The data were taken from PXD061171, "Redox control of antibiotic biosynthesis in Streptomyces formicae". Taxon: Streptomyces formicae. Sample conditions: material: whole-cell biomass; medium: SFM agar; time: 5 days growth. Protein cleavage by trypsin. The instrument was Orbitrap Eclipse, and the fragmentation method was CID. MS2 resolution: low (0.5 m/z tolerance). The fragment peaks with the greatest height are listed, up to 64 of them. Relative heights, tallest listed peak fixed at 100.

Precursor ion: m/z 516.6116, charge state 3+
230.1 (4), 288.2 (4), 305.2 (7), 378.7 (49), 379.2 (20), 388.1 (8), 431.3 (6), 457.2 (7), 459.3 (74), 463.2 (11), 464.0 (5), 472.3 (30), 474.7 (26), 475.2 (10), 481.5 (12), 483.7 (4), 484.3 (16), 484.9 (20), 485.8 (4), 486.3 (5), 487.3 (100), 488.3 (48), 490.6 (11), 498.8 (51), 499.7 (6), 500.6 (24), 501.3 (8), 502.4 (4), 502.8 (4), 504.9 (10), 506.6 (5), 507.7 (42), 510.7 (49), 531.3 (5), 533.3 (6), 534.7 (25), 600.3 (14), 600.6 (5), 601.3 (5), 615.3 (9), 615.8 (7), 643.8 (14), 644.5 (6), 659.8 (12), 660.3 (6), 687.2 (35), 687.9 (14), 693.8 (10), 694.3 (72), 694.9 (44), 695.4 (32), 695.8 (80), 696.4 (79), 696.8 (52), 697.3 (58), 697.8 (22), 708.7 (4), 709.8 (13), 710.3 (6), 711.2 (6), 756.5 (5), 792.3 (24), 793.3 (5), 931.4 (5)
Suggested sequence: [TMTpro]-GGGGSGDRLPAGSR
Probability: 99%
Elemental formula: C56[13C]7H107N21[15N]2O22
Calculated mass: 1546.8137 Da
Error: -0.4 ppm
Share of listed intensity explained: 25%
Bonds covered: 7 of 13
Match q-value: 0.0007
From protein: Uncharacterized protein (KY5_4508, A0A291QDD8)
Residues: 125-138
Residues whose order the peaks leave open: G1-G4, S5-D7, P10-A11
Labelled peaks: y5 at 487.3; y7²⁺ at 378.7; prec-H2O³⁺ at 510.7; b13²⁺ at 687.2; b8²⁺ at 474.7; b7 at 792.3; y6 at 600.3; b12²⁺ at 643.8; b11²⁺ at 615.3; b4 at 533.3; b7 isotope at 793.3; b9²⁺ at 531.3; y7 at 756.5